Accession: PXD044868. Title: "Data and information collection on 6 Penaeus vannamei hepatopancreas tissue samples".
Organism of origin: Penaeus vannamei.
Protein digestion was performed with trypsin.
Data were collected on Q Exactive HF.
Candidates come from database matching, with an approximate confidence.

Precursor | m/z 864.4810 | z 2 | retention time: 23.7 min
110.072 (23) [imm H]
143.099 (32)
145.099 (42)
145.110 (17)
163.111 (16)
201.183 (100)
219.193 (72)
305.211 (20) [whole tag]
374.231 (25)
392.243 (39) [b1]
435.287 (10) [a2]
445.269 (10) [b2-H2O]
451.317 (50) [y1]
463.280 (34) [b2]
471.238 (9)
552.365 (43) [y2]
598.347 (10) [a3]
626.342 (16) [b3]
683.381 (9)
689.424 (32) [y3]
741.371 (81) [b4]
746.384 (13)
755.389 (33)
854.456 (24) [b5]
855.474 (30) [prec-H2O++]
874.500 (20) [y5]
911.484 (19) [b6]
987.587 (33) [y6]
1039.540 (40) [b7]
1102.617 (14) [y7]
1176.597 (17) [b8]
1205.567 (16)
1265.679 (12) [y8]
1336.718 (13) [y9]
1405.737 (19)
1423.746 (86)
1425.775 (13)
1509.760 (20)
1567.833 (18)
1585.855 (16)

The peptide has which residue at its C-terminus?
The residue is lysine (K).

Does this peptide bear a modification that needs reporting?
Yes: an iTRAQ 8-plex tag on the N-terminus and an iTRAQ 8-plex tag on K10.

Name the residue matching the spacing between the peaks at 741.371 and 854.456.
The gap comes to 113.085. The residue that fits is leucine or isoleucine (L/I), residue mass 113.084.

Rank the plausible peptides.
[iTRAQ8plex]-SAYDLGQHTK[iTRAQ8plex]
Match confidence: 99%

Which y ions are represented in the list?
y1, y2, y3, y5, y6, y7, y8 and y9.

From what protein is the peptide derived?
Putative glycine--tRNA ligase (C7M84_013897, A0A3R7Q420), residues 66 to 75.

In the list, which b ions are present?
b1, b2, b3, b4, b5, b6, b7 and b8.